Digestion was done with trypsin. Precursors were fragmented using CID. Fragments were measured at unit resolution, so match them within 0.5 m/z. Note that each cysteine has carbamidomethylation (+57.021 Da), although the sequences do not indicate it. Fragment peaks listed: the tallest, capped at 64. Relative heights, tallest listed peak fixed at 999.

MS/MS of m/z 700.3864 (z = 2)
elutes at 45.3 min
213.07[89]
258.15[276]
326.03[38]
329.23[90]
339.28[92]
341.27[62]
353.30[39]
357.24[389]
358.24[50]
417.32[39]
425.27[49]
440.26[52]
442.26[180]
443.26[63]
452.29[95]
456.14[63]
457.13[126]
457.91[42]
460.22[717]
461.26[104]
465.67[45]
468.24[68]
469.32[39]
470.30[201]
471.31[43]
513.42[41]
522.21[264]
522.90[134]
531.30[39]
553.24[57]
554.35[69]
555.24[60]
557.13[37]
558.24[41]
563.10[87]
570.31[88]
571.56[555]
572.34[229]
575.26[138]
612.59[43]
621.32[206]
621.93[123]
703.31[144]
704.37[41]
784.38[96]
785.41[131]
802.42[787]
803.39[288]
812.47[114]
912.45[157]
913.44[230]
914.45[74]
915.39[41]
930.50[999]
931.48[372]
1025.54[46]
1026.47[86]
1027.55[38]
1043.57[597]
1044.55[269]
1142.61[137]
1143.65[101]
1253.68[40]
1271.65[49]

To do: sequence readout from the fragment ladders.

With a charge of 2+, the precursor at m/z 700.3864 amounts to 1398.758 Da as a neutral molecule.

y ladder (C-terminus first), start = water + proton (19.018):
y ion 417.32: +398.30 = a gap, left open
y ion 531.30: +113.98 = N
y ion 703.31: +172.01 = a gap that fits A + T, or D + G (order open)
y ion 802.42: +99.11 = V
y ion 930.50: +128.08 = K/Q
y ion 1043.57: +113.07 = L/I
y ion 1142.61: +99.04 = V
Last y ion to MH+: 257.16 = a gap that fits A + W, or C(+57.02) + P, or E + K/Q, or R + T (order open)

From a start of one proton (1.007), the b ions read from the N-terminal end:
b ion 258.15: +257.14 = a gap that fits A + W, or C(+57.02) + P, or E + K/Q, or R + T (order open)
b ion 357.24: +99.09 = V
b ion 470.30: +113.06 = L/I
b ion 812.47: +342.17 = a gap that fits R + W (order open)
b ion 1253.68: +441.21 = a gap, left open
Between the last b ion and the whole peptide (MH+ - H2O): 128.07 = K/Q

b 812.47 plus y 703.31 differs from the neutral mass plus two protons by 115.01 = D
b 812.47 plus y 531.30 differs from the neutral mass plus two protons by 57.00 = G
b 1253.68 plus y 417.32 differs from the neutral mass plus two protons by 270.23 = a gap that fits N + R (order open)

Together the steps give (257.14 Da)VL(K/Q)VDGN(270.23 Da)(K/Q), with each open stretch written as its mass. Mass does not tell L from I, so L stands for either.

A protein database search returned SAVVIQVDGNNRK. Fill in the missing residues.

SAV weighs 257.138, for the gap of 257.14.
NR weighs 270.144, for the gap of 270.23.
The whole peptide comes to 1398.758 Da, against 1398.758 measured.

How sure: high, 99%
Annotation:
- 417.32: y3
- 531.30: y4
- 703.31: y6
- 802.42: y7
- 930.50: y8
- 465.67: y8^2
- 1043.57: y9
- 522.21: y9^2
- 1142.61: y10
- 571.56: y10^2
- 621.32: y11^2
- 258.15: b3
- 357.24: b4
- 470.30: b5
- 812.47: b8
- 1253.68: b12
- 570.31: y5-H2O
- 784.38: y7-H2O
- 785.41: y7-NH3
- 912.45: y8-H2O
- 913.44: y8-NH3
- 1025.54: y9-H2O
- 1026.47: y9-NH3
- 339.28: b4-H2O
- 452.29: b5-H2O
- 329.23: a4
- 442.26: a5
- 358.24: b4 iso1
- 471.31: b5 iso1
- 704.37: y6 iso1
- 803.39: y7 iso1
- 914.45: y8-NH3 iso1
- 931.48: y8 iso1
- 1027.55: y9-NH3 iso1
- 1044.55: y9 iso1
- 1143.65: y10 iso1